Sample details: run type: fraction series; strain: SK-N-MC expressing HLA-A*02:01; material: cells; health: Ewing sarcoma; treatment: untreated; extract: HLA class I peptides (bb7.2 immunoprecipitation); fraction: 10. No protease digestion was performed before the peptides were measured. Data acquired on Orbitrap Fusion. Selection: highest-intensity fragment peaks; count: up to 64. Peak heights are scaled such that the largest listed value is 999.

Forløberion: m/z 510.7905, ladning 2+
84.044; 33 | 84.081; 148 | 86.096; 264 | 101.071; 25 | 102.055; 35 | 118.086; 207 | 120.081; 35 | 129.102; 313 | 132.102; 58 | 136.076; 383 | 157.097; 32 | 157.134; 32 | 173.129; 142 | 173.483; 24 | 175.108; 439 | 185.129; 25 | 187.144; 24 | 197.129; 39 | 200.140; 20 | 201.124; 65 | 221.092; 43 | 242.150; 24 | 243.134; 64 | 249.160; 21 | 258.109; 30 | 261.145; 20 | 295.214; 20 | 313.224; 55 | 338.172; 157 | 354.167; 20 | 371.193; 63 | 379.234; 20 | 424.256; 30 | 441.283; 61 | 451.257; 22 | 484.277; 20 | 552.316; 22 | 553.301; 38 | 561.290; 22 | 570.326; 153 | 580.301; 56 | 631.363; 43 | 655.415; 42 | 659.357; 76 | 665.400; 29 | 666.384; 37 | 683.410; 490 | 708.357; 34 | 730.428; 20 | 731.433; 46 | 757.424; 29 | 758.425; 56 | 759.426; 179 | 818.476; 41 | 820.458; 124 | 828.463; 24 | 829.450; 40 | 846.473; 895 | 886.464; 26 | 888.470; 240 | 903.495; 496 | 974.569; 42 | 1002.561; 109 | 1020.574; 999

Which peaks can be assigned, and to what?
m/z 118.086: y1 +V
m/z 175.108: y2 +G
m/z 338.172: y3 +Y
m/z 451.257: y4 +L
m/z 580.301: y5 +E
m/z 708.357: y6 +Q
m/z 200.140: b2 +KA
m/z 313.224: b3 +L
m/z 441.283: b4 +Q
m/z 570.326: b5 +E
m/z 683.410: b6 +L
m/z 846.473: b7 +Y
m/z 903.495: b8 +G
m/z 157.097: y2-H2O
m/z 295.214: b3-H2O
m/z 424.256: b4-NH3
m/z 552.316: b5-H2O
m/z 553.301: b5-NH3
m/z 665.400: b6-H2O
m/z 666.384: b6-NH3
m/z 828.463: b7-H2O
m/z 829.450: b7-NH3
m/z 886.464: b8-NH3
m/z 655.415: a6
m/z 818.476: a7
m/z 1020.574: precursor
m/z 157.134: internal AL-CO
m/z 185.129: internal AL
m/z 221.092: internal YG
m/z 242.150: internal LQ
m/z 243.134: internal EL
m/z 258.109: internal QE
m/z 371.193: internal LQE
m/z 484.277: internal LQEL
m/z 84.044: immonium E-H2O
m/z 84.081: immonium K-NH3
m/z 86.096: immonium L/I
m/z 101.071: immonium Q
m/z 102.055: immonium E
m/z 136.076: immonium Y

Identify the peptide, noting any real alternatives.
KALQELYGV
Reliability: confident

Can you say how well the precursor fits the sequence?
Using the theoretical m/z of 510.7898, one obtains an error of +1.3 ppm.

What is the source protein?
DNA-directed primase/polymerase protein (PRIMPOL, Q96LW4), residues 140 to 148.

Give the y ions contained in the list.
y1, y2, y3, y4, y5 and y6.

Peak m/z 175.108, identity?
The peak at m/z 175.108 is the ion y2, which here means the last 2 residues (GV), charge 1+.